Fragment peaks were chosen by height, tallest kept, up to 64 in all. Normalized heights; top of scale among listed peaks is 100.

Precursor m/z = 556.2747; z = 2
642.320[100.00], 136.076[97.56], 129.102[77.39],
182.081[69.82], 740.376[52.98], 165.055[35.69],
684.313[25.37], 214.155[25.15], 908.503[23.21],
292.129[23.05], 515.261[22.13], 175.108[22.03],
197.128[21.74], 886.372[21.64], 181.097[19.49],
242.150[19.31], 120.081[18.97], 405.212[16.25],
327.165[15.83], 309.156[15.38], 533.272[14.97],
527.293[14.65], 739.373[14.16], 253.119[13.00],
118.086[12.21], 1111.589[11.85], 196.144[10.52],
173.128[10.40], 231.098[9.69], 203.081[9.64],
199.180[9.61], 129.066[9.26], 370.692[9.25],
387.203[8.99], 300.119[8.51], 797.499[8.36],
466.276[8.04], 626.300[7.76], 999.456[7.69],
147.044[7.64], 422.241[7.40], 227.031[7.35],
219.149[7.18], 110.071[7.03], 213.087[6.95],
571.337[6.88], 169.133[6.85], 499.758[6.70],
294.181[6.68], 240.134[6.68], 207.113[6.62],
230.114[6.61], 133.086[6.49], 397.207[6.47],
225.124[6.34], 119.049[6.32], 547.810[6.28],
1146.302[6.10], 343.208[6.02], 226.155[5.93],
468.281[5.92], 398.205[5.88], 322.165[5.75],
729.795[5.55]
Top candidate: QIYQPTQAY (99%)
Modified residues: none | Precursor error: +0.2 ppm | Matched intensity: 30% | Backbone bonds with an ion: 5 of 8 | Neutral mass: 1110.535 Da | Order not shown by the fragments: Q1-I2, P5-Q7
Matched peaks:
642.320[100.00] unknown, 136.076[97.56] imm(Y), 129.102[77.39] unknown,
182.081[69.82] y1, 740.376[52.98] unknown, 165.055[35.69] unknown,
684.313[25.37] unknown, 214.155[25.15] a2, 908.503[23.21] unknown,
292.129[23.05] unknown, 515.261[22.13] b4-H2O, 175.108[22.03] unknown,
197.128[21.74] unknown, 886.372[21.64] unknown, 181.097[19.49] unknown,
242.150[19.31] b2, 120.081[18.97] unknown, 405.212[16.25] b3,
327.165[15.83] internal QPT, 309.156[15.38] internal QPT-H2O, 533.272[14.97] b4,
527.293[14.65] unknown, 739.373[14.16] unknown, 253.119[13.00] y2,
118.086[12.21] unknown, 1111.589[11.85] unknown, 196.144[10.52] unknown,
173.128[10.40] unknown, 231.098[9.69] unknown, 203.081[9.64] unknown,
199.180[9.61] unknown, 129.066[9.26] unknown, 370.692[9.25] unknown,
387.203[8.99] b3-H2O, 300.119[8.51] unknown, 797.499[8.36] unknown,
466.276[8.04] unknown, 626.300[7.76] unknown, 999.456[7.69] unknown,
147.044[7.64] unknown, 422.241[7.40] unknown, 227.031[7.35] unknown,
219.149[7.18] unknown, 110.071[7.03] unknown, 213.087[6.95] unknown,
571.337[6.88] unknown, 169.133[6.85] unknown, 499.758[6.70] unknown,
294.181[6.68] unknown, 240.134[6.68] unknown, 207.113[6.62] unknown,
230.114[6.61] unknown, 133.086[6.49] unknown, 397.207[6.47] unknown,
225.124[6.34] b2-NH3, 119.049[6.32] unknown, 547.810[6.28] unknown,
1146.302[6.10] unknown, 343.208[6.02] unknown, 226.155[5.93] unknown,
468.281[5.92] unknown, 398.205[5.88] internal PTQA, 322.165[5.75] unknown,
729.795[5.55] unknown
Another precursor seems to contribute: RLQEDPPVGV (2+, m/z 555.30): 118.086 [y1], 175.108 [y2], 468.281 [y5], 527.293 [b4], 642.320 [b5], 739.373 [b6]

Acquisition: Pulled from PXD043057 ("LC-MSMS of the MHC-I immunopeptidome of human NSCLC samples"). The biological source of the sample is Homo sapiens. The analysis was done without digesting the sample with a protease. Tandem mass spectra were obtained on orbitrap.